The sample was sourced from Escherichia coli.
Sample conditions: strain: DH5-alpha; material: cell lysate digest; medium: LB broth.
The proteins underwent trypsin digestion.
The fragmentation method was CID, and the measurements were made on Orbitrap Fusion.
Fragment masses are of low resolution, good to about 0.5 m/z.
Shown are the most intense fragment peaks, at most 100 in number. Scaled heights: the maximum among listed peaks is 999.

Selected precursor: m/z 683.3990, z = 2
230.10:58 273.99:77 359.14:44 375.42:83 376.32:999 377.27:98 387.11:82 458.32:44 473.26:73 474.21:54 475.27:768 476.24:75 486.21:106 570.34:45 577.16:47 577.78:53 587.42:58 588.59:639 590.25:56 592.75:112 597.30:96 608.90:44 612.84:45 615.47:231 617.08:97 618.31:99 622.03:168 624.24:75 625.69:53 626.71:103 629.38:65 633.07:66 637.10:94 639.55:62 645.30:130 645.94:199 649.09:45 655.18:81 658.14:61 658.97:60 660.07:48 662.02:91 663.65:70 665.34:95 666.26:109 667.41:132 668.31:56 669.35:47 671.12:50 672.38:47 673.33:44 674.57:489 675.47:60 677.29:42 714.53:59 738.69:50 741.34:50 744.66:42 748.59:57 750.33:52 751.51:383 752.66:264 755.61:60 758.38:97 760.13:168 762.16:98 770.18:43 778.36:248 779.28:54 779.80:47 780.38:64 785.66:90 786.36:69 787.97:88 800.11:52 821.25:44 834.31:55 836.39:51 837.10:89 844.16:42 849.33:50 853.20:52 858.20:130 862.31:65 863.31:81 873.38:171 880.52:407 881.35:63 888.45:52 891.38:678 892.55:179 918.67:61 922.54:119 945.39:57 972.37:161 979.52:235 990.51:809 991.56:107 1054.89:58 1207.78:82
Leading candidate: TGDIVEYLVK[TMT6plex], secure, 99%
Mods: a TMT 6/10/11-plex tag on K10
Elemental formula: C60[13C]4H105N12[15N]O19
Calculated monoisotopic mass: 1364.7754 Da
Mass error: +5.9 ppm
From protein: Proline--tRNA ligase (proS, Q8X8W2)
Organism: Escherichia coli
Assignments:
| m/z | ion |
|---|---|
| 273.99 | b(3) |
| 376.32 | y(1) |
| 377.27 | y(1) 13C |
| 387.11 | b(4) |
| 475.27 | y(2) |
| 476.24 | y(2) 13C |
| 486.21 | b(5) |
| 570.34 | y(3)-H2O |
| 588.59 | y(3) |
| 597.30 | b(6)-H2O |
| 615.47 | b(6) |
| 674.57 | precursor-H2O 2+ |
| 751.51 | y(4) |
| 778.36 | b(7) |
| 779.28 | b(7) 13C |
| 873.38 | b(8)-H2O |
| 880.52 | y(5) |
| 881.35 | y(5) 13C |
| 891.38 | b(8) |
| 892.55 | b(8) 13C |
| 972.37 | b(9)-H2O |
| 979.52 | y(6) |
| 990.51 | b(9) |
| 991.56 | b(9) 13C |
| 1207.78 | y(8) |